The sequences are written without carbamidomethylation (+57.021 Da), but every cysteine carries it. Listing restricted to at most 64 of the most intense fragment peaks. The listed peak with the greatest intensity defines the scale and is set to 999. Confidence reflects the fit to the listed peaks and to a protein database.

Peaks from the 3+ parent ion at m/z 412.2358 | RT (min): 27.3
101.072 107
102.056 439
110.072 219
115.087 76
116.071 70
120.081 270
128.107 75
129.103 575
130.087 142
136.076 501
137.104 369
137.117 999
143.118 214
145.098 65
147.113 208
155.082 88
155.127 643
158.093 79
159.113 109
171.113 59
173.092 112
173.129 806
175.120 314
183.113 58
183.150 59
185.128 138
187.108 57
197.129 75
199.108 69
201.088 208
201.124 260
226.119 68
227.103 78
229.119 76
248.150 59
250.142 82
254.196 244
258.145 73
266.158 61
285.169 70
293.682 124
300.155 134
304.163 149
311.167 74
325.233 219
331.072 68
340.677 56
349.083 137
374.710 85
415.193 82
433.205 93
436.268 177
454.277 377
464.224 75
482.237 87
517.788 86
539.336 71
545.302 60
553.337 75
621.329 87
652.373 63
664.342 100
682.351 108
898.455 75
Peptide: SLK[Label:13C(6)15N(2)]EESVEAVK[Label:13C(6)15N(2)]
ID confidence: 99%
PTMs: a heavy SILAC label on K3 and a heavy SILAC label on K11
Calculated monoisotopic mass: 1233.6787 Da
Error: +5.5 ppm
Explained intensity: 45%
Protein: Nestin (NES, P48681)
Peaks accounted for:
137.12 → y1-H2O
173.13 → a2
155.13 → y1
102.06 → E immonium
454.28 → y4
201.12 → b2
254.20 → y2
325.23 → y3
436.27 → y4-H2O
300.16 → internal VEA
682.35 → b6
664.34 → b6-H2O
482.24 → internal K[Label:13C(6)15N(2)]EES
517.79 → y9++
553.34 → y5
898.46 → y8
183.11 → b2-H2O

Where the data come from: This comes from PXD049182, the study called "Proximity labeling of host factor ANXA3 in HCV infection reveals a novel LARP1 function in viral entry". Conditions of this sample: organism: Homo sapiens; hepatitis C virus; strain: Huh7.5; material: cell lysate streptavidin pull-down; extract: biotinylated proteins, streptavidin enrichment, in-gel trypsin digest. enzyme=trypsin. Recorded with HCD fragmentation (instrument: Q Exactive).